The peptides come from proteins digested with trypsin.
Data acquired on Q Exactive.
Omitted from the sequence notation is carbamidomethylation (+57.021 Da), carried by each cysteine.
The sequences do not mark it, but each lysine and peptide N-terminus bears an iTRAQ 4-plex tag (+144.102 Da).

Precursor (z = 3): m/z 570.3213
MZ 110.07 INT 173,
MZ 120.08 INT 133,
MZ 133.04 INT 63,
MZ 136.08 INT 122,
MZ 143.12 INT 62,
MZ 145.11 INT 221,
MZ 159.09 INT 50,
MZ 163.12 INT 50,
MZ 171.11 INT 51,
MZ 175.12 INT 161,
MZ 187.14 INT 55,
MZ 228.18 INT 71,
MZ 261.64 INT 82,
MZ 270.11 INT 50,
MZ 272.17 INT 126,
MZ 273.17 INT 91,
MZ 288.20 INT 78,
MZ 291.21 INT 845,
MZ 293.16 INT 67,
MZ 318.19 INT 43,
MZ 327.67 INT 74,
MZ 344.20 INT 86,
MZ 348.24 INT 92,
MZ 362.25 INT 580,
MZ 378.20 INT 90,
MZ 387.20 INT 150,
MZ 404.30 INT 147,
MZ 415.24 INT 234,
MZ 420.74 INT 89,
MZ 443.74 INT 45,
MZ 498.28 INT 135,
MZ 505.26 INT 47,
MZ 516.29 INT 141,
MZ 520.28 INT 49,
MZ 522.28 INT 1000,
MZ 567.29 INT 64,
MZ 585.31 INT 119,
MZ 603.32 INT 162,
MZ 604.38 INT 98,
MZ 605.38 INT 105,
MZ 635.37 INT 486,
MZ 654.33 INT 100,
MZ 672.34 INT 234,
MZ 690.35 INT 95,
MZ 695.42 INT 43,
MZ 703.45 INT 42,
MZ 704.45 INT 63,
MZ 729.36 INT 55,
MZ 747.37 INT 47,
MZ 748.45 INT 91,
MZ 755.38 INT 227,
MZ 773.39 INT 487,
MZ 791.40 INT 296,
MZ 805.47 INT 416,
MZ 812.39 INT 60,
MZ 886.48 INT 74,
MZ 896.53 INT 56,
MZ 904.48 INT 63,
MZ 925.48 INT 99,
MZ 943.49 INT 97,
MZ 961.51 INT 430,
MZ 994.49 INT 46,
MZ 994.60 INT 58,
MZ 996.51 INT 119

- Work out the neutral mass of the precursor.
  1707.942 Da, obtained as 3 × (m/z − 1.00728).

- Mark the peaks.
  133.04 → imm C(cam)
143.12 → int IG-28
145.11 → tag ion
171.11 → int IG
261.64 → y3^2
273.17 → b1
291.21 → y1
318.19 → y4^2
344.20 → b2
362.25 → y2
415.24 → b3
498.28 → b4-18
505.26 → y3-17
516.29 → b4
522.28 → y3
585.31 → b5-18
603.32 → b5
635.37 → y4
672.34 → b6-18
690.35 → b6
748.45 → y5
773.39 → b7-18
791.40 → b7
805.47 → y6
886.48 → b8-18
904.48 → b8
943.49 → b9-18
961.51 → b9

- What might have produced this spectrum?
  QAATSSTIGLLCAK (99%)

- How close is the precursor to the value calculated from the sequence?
  The theoretical m/z is 570.3217, which gives an error of -0.7 ppm.